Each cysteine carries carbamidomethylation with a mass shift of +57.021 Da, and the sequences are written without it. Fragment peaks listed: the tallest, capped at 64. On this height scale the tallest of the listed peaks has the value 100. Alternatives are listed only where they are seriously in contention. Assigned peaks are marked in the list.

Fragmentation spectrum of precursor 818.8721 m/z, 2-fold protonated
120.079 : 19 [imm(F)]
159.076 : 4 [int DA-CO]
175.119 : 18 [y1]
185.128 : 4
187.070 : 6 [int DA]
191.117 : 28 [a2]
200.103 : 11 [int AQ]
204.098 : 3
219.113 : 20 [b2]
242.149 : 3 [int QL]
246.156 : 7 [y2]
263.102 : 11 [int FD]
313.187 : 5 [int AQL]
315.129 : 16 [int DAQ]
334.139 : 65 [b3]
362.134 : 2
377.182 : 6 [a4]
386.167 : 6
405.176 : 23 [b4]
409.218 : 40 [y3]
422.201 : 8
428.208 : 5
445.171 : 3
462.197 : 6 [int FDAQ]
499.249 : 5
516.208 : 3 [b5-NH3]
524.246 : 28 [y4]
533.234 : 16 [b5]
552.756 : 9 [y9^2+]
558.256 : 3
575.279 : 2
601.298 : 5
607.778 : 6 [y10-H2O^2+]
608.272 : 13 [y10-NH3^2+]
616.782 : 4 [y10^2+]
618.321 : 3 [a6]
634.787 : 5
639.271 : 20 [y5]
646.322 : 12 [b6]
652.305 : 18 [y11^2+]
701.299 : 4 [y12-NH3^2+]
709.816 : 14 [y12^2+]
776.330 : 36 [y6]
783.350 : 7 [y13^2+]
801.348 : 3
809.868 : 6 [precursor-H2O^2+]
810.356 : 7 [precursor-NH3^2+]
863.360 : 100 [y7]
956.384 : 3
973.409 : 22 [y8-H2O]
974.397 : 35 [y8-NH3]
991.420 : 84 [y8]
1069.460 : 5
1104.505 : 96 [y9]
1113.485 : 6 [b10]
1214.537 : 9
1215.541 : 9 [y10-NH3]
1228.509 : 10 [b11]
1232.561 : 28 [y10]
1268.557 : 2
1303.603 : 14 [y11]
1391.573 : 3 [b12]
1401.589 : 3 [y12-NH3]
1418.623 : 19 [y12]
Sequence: AFDAQLQSHDDYAR
Confidence: secure
PTMs: none
Calculated monoisotopic mass: 1635.7277 Da
Mass error: +1.2 ppm
Intensity explained: 93%
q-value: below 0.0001
From protein: Hsp90 chaperone protein kinase-targeting subunit (SMACR_01906, A0A8S8ZTC9)
Precursor neutral mass: 1635.730 Da
Order not fixed by the main ion series: none

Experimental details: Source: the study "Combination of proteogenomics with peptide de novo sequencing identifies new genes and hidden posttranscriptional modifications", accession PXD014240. The sample originates from Sordaria macrospora. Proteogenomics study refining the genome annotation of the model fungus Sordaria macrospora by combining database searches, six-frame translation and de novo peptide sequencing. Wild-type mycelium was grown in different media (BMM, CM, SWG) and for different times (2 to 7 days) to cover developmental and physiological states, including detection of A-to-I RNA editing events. The sample: strain: R19027 (wild type); genotype: wild type; genome: PRJNA391581; material: mycelium; time: 7 days; medium: BMM liquid medium; method: trypsin digestion, pH 8. The peptides come from proteins digested with trypsin.